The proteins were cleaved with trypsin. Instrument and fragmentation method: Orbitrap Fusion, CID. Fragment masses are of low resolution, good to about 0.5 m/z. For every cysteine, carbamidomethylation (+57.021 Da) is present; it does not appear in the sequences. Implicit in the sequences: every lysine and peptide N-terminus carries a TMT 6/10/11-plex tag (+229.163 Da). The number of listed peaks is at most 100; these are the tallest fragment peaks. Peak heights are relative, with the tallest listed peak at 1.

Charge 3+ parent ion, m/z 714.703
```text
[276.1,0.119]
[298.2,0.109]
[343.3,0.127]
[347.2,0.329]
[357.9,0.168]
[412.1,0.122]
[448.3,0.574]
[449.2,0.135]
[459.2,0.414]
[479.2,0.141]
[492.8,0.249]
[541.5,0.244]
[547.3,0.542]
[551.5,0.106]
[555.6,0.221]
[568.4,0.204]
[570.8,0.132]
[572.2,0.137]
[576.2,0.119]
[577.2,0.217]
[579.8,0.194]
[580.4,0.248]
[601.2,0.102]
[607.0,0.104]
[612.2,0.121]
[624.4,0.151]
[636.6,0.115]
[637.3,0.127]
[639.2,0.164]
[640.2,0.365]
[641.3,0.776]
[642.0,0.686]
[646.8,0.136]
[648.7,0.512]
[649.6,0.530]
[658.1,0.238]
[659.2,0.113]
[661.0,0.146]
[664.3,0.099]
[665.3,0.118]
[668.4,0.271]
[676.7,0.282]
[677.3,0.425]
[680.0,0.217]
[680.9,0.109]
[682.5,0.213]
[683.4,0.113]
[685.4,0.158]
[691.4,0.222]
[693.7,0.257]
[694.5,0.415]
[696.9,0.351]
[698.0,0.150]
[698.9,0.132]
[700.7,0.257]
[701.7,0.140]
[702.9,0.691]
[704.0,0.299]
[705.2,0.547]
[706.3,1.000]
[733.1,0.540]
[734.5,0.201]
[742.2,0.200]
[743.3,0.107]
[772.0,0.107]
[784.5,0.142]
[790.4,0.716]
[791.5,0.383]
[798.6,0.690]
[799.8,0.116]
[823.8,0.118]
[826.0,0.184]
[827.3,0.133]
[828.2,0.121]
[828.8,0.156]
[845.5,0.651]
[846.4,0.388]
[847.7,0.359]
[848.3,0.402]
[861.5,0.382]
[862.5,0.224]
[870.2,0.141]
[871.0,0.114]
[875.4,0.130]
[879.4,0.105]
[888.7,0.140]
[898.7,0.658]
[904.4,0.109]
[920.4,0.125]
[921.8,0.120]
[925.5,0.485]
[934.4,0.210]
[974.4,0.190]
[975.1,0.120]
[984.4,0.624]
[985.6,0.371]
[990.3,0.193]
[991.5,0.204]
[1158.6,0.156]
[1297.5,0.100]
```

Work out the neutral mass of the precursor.
2141.087 Da, calculated as (m/z − 1.00728) × 3.

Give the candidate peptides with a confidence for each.
TQPWQNPAEAGWVTATR
Match probability: 99%
Other candidates: nothing close

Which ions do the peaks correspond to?
ion	m/z
y2	276.1
y3	347.2
y4	448.3
y4 isotope	449.2
b2	459.2
y5	547.3
y11++	579.8
b9++	641.3
b10++	677.3
b11++	705.2
y7	790.4
y7 isotope	791.5
b12++	798.6
b13++	848.3
y8	861.5
y8 isotope	862.5
b14++	898.7
b6 or b16++	984.4
y9	990.3
y11	1158.6

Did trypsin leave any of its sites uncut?
None.

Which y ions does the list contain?
y2, y3, y4, y5, y7, y8, y9 and y11.